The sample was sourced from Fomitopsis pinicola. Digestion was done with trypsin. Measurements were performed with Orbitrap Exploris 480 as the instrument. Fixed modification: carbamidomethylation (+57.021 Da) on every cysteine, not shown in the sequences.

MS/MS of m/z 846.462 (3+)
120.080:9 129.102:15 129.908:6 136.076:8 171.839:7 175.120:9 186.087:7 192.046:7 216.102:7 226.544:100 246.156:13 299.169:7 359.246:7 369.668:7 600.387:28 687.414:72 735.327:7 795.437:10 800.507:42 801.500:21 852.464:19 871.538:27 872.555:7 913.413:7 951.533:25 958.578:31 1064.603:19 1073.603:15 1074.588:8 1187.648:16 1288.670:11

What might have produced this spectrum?
  KYLFGSVGVLGQTNDSAISGALIAR, probability 0.99

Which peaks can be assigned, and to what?
120.080 -> immonium F, 136.076 -> immonium Y, 175.120 -> y1, 186.087 -> int. GQ, 246.156 -> y2, 359.246 -> y3, 600.387 -> y6, 687.414 -> y7, 795.437 -> b7, 800.507 -> y8, 852.464 -> b8, 871.538 -> y9, 951.533 -> b9, 958.578 -> y10, 1064.603 -> b10, 1073.603 -> y11, 1187.648 -> y12, 1288.670 -> y13

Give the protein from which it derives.
Elongation factor 1-gamma (FOMPIDRAFT_1025472, S8DUG1, Fomitopsis schrenkii), residues 342 to 366.

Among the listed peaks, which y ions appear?
y1, y2, y3, y6, y7, y8, y9, y10, y11, y12 and y13.

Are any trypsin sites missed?
1, on the C-terminal side of K1.

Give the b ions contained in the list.
b7, b8, b9 and b10.